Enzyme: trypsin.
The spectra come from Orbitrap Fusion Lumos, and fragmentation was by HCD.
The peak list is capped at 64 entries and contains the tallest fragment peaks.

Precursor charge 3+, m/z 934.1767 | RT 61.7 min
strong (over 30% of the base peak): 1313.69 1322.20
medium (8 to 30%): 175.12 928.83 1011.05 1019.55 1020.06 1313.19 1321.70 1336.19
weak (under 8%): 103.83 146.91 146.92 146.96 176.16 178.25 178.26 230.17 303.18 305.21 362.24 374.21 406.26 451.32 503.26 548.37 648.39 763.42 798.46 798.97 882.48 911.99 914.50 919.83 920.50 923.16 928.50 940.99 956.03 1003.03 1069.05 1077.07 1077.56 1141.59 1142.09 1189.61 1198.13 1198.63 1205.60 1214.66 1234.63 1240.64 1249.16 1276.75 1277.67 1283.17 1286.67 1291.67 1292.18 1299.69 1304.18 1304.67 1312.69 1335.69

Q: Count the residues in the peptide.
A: It contains 18 residues.

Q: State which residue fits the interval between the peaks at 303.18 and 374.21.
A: The spacing comes out at 71.03. That corresponds to alanine (A), residue mass 71.04.

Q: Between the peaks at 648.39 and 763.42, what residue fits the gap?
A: The gap amounts to 115.03; the matching residue is aspartate (D) at residue mass 115.03.

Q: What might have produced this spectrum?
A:
* [+304.2071]-TLEDQANEYRVK[+304.2071]LEEAQR	0.99

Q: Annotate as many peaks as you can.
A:
175.12  y_1
303.18  y_2
305.21  intact tag
374.21  y_3
406.26  b_1
503.26  y_4
648.39  b_3
763.42  b_4
798.46  y_10(2+)
798.97  y_10(2+) iso1
928.50  p-17(3+)
928.83  p-17(3+) iso1
1011.05  y_14-17(2+)
1019.55  y_14(2+)
1020.06  b_12-17(2+)
1077.07  y_15(2+)
1077.56  y_15(2+) iso1
1141.59  y_16(2+)
1142.09  y_16(2+) iso1
1189.61  y_17-17(2+)
1198.13  y_17(2+)
1198.63  y_17(2+) iso1
1205.60  b_8
1276.75  y_8